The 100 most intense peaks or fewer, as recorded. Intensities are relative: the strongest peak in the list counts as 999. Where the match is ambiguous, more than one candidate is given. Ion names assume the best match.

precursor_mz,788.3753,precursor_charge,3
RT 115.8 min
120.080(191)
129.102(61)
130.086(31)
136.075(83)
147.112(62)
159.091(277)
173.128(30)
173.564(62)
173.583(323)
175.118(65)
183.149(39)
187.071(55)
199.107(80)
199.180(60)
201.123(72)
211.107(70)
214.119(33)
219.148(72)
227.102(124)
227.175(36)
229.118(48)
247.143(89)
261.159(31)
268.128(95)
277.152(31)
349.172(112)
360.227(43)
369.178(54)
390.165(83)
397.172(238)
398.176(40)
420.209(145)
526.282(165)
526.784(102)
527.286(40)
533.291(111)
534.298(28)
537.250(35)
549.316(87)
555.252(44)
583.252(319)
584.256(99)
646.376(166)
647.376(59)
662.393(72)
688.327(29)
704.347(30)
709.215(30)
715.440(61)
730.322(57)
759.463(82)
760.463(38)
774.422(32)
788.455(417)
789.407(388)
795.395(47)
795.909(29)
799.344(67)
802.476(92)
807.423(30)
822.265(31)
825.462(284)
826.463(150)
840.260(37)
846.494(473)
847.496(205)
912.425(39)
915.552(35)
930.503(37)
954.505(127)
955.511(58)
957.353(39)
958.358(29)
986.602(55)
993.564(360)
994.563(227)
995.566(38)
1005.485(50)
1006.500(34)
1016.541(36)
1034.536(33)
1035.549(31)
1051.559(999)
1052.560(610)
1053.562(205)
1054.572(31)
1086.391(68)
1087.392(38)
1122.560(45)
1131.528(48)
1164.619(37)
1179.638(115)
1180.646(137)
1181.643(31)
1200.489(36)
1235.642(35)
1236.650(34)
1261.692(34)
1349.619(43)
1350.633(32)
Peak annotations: y1+ at 175.12; y4+ at 549.32; y5+ at 662.39; y6+ at 825.46; y7+ at 954.51; y8+ at 1051.56; y8++ at 526.28; b2+ at 247.14; b3+ at 360.23; b8+ at 957.35; b9+ at 1086.39; y8-NH3+ at 1034.54; a2+ at 219.15; internal PEY at 390.17; imm F at 120.08; imm Y at 136.08; y8++ M+1 at 526.78; y8++ M+2 at 527.29; y6+ M+1 at 826.46; y7+ M+1 at 955.51; b8+ M+1 at 958.36; y8+ M+1 at 1052.56; y8+ M+2 at 1053.56; y8+ M+3 at 1054.57; b9+ M+1 at 1087.39
Call: VFIMDSC(mmts)DELIPEYLNFIR
Certainty: 99%
Other possibilities: none in contention
Molecular formula: C107H163N23O31S3
Calculated monoisotopic mass: 2362.1047 Da
Mass error: -0.3 ppm
Intensity explained: 36%
Bond coverage: 10 of 18
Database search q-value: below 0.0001
Species: Mus musculus
Neutral mass: 2362.104 Da

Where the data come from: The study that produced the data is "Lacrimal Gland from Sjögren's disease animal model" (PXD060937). organism=Mus musculus. Experimental condition: material: lacrimal gland; strain: BALB/c; health: healthy control; time: 38 weeks of age; extract: urea lysate, S-Trap tryptic digest. Protease for the digest: trypsin. MS instrument: Orbitrap Fusion ETD | fragmentation: HCD.